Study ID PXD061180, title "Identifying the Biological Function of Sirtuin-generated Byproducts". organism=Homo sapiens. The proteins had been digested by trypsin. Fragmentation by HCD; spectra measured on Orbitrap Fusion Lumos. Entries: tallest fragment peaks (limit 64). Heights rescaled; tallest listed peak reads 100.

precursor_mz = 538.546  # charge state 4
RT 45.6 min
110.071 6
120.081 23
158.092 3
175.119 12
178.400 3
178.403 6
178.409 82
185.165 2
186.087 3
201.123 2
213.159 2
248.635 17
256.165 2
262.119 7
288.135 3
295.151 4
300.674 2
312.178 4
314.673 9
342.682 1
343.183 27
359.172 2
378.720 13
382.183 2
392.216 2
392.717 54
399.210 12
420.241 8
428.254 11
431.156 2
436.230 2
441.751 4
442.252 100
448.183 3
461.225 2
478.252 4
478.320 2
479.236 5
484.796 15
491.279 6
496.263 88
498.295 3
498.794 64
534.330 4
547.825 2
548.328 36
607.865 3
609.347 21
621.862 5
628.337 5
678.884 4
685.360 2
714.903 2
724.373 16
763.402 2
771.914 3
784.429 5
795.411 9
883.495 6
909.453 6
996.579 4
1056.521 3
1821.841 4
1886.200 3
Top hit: [+304.2071]-DAHGVVIVFNADIPSHR (0.99)
Modified residues: a TMTpro tag on the N-terminus; Calculated mass: 2150.1557 Da; Explained intensity: 77%; Bond coverage: 16 of 16; Protein match: Intraflagellar transport protein 22 homolog (IFT22, Q9H7X7); Protein positions: 80-96; Stretches of unproven order: none
Marked peaks: 175.119 -> y1, 312.178 -> y2, 399.210 -> y3, 496.263 -> y4, 248.635 -> y4++, 609.347 -> y5, 724.373 -> y6, 795.411 -> y7, 909.453 -> y8, 1056.521 -> y9, 420.241 -> b1, 491.279 -> b2, 628.337 -> b3, 314.673 -> b3++, 685.360 -> b4, 343.183 -> b4++, 784.429 -> b5, 392.717 -> b5++, 883.495 -> b6, 442.252 -> b6++, 996.579 -> b7, 498.794 -> b7++, 548.328 -> b8++, 621.862 -> b9++, 678.884 -> b10++, 771.914 -> b12++, 158.092 -> y1-NH3, 295.151 -> y2-NH3, 382.183 -> y3-NH3, 478.252 -> y4-H2O, 479.236 -> y4-NH3, 763.402 -> b12-NH3++, 185.165 -> int. VI-CO, 186.087 -> int. NA, 213.159 -> int. VI, 256.165 -> int. GVV, 262.119 -> int. FN, 448.183 -> int. FNAD, 110.071 -> immonium H, 120.081 -> immonium F